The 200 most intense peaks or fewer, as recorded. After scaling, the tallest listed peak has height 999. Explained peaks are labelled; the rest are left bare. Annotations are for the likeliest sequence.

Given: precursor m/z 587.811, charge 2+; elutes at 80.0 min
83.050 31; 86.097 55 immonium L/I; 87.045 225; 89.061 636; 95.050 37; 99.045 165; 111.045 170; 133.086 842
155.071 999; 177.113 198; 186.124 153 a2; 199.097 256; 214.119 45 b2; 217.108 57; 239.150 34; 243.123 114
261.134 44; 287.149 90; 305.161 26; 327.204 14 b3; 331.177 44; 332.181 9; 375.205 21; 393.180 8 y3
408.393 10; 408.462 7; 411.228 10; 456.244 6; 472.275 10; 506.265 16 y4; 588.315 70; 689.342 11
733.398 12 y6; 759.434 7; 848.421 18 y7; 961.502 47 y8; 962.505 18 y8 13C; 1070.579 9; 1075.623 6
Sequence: NVLDNILDMK (confidence 0.90)
Chemical formula: C50H87N13O17S | Calculated monoisotopic mass: 1173.6064 Da | Matched intensity: 9% | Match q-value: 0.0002 | Measured neutral mass: 1173.607 Da

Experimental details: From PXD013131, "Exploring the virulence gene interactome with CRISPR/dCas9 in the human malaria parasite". organism=Plasmodium falciparum 3D7. Proteolytic enzyme: trypsin. Peptides were fragmented with HCD and the spectra were recorded on Q Exactive HF-X.